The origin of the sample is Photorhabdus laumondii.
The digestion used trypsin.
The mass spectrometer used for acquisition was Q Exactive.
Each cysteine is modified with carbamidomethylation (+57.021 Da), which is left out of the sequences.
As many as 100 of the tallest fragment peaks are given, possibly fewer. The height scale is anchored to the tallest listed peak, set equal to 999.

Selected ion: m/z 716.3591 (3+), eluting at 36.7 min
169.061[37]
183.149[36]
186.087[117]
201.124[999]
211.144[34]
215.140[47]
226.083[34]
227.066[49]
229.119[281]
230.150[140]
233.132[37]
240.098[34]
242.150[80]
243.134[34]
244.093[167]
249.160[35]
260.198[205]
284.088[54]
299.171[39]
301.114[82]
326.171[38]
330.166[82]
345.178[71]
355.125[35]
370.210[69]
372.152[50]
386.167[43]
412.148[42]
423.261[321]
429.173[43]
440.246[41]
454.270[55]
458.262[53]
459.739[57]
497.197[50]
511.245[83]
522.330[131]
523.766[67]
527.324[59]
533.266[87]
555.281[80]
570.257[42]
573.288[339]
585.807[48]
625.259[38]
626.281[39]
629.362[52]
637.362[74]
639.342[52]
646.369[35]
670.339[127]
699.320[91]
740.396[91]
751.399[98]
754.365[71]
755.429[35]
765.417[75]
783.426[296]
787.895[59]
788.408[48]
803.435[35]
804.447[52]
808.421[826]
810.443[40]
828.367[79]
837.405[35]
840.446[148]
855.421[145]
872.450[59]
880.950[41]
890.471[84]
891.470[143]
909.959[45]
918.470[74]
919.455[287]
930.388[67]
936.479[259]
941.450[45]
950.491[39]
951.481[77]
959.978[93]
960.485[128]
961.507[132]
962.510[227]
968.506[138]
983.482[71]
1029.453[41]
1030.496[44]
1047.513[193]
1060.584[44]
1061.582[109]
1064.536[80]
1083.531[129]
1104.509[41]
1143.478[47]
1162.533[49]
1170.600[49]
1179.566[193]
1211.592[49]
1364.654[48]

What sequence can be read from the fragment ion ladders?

Since the precursor at m/z 716.3591 has charge 3+, its neutral mass is 2146.055 Da.

y series, read from the C-terminus, beginning at water plus a proton (19.018):
y2 260.198: +241.180 = perhaps K + L/I (order unknown)
y3 423.261: +163.063 = Y
y4 522.330: +99.069 = V
y5 637.362: +115.032 = D
y6 751.399: +114.037 = N
y7 808.421: +57.022 = G
y8 936.479: +128.058 = Q
y9 1064.536: +128.057 = Q
y10 1179.566: +115.030 = D
y12 1364.654: +185.088 = perhaps A + N, or G + Q (order unknown)
MH+ minus the last y ion: 782.41 = a gap, not read here

b series, read from the N-terminus, starting from a proton (1.007):
b2 229.119: +228.112 = perhaps D + L/I, or E + V, or M + P (order unknown)
b3 330.166: +101.047 = T
b4 458.262: +128.096 = K
b5 573.288: +115.026 = D
b6 670.339: +97.051 = P
b7 783.426: +113.087 = L/I
b8 840.446: +57.020 = G
b9 968.506: +128.060 = Q
b10 1083.531: +115.025 = D
b11 1211.592: +128.061 = Q

Partial sequence: [228.112]TKDPLGQDQQGNDVY[241.180]. Each L may be isoleucine.

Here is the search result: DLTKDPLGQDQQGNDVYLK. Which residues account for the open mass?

228.112 = DL (calculated 228.111)
241.180 = LK (calculated 241.179)
Total: 2146.054 Da calculated, 2146.055 Da from the precursor.

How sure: secure
Fragment assignments: internal-PL-CO (183.149), internal-GQ (186.087), a2 (201.124), internal-PL (211.144), internal-LT (215.140), b2 (229.119), internal-TK (230.150), internal-QD (244.093), y2 (260.198), internal-LGQ (299.171), internal-GQD (301.114), internal-DPL (326.171), b3 (330.166), internal-TKD (345.178), internal-QDQ (372.152), internal-GNDV (386.167), y3 (423.261), internal-GQDQ (429.173), b4-H2O (440.246), internal-KDPL (454.270), b4 (458.262), y8-H2O^2 (459.739), internal-PLGQD (511.245), y4 (522.330), y9-H2O^2 (523.766), b10-H2O^2 (533.266), b5-H2O (555.281), b5 (573.288), y5 (637.362), b6 (670.339), y6 (751.399), a7 (755.429), b7-H2O (765.417), b7 (783.426), y14^2 (787.895), y14^2 isotope (788.408), y7 (808.421), b8 (840.446), y8-H2O (918.470), y8-NH3 (919.455), y8 (936.479), b9-H2O (950.491), b9-NH3 (951.481), y17^2 (959.978), y17^2 isotope (960.485), b9 (968.506), y9-NH3 (1047.513), y9 (1064.536), b10 (1083.531), y10-NH3 (1162.533), y10 (1179.566), b11 (1211.592), y12 (1364.654)